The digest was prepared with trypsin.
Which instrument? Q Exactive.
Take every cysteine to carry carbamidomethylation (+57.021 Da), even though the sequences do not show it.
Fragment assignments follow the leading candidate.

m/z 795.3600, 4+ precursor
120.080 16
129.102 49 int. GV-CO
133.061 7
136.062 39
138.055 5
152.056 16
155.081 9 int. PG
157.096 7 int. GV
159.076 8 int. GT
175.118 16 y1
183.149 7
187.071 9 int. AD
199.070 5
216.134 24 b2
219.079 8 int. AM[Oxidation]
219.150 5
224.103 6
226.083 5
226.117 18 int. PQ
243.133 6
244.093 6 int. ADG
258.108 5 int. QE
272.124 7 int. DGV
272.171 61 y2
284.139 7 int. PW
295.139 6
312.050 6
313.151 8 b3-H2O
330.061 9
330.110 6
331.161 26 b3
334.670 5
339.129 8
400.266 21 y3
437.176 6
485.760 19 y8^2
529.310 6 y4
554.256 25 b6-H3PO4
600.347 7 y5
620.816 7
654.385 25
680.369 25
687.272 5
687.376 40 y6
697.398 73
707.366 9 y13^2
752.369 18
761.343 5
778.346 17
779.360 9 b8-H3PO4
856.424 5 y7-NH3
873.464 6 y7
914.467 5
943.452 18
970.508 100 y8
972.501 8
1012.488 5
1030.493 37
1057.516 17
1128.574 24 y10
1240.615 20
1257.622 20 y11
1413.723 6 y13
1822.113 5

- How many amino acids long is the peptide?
  A total of 29 residues.

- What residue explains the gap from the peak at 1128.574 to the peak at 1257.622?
  That is a gap of 129.048, so it matches glutamate (E) (residue mass 129.043).

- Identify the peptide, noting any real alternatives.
  SKDPGS[Phospho]PQLNQEAM[Oxidation]ADGVEGTPWSAEKPR (confidence 0.99)

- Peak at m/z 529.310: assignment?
  The peak at m/z 529.310 is assigned to y4, which represents the last 4 residues (EKPR), charge 1+.

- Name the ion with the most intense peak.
  You are looking at y8 at m/z 970.508, which corresponds to the last 8 residues (PWSAEKPR), charge 1+.